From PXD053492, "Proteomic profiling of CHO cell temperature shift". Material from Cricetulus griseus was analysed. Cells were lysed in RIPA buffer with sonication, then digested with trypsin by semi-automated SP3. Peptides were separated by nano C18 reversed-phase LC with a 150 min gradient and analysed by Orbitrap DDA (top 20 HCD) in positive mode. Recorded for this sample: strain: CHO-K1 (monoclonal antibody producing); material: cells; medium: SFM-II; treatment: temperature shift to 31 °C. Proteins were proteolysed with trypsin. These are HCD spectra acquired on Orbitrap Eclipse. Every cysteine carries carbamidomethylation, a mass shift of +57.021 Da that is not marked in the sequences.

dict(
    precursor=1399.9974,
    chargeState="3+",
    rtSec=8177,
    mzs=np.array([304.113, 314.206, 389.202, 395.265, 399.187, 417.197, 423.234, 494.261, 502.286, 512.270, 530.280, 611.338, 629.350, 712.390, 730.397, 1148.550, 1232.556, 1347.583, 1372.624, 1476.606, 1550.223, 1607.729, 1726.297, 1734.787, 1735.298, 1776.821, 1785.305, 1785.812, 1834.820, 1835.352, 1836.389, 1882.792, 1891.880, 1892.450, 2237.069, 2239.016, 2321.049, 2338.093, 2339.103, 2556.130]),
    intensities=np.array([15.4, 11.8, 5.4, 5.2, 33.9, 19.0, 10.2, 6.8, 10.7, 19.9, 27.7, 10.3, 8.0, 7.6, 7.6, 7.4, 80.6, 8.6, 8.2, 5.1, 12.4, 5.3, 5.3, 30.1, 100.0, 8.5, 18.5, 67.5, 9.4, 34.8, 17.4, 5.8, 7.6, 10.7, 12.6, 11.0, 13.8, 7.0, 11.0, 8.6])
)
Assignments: 304.113 [b3+], 314.206 [internal SLL], 389.202 [a4+], 399.187 [b4-H2O+], 417.197 [b4+], 423.234 [y3+], 502.286 [a5+], 512.270 [b5-H2O+], 530.280 [b5+], 611.338 [b6-H2O+], 629.350 [b6+], 712.390 [b7-H2O+], 730.397 [b7+], 1232.556 [y10+], 1347.583 [y11+], 1726.297 [y30-NH3++], 1734.787 [y30++], 1735.298 [y30++ isotope], 1776.821 [y31-NH3++], 1882.792 [y15+], 2321.049 [y19+]
Candidates:
1) SESLLVTPSADILETSPHPDILCFVEDPTFGYEDFTR [90%]
Calculated mass: 4196.9776 Da; Cleavages seen: 10 of 36; Organism: Cricetulus griseus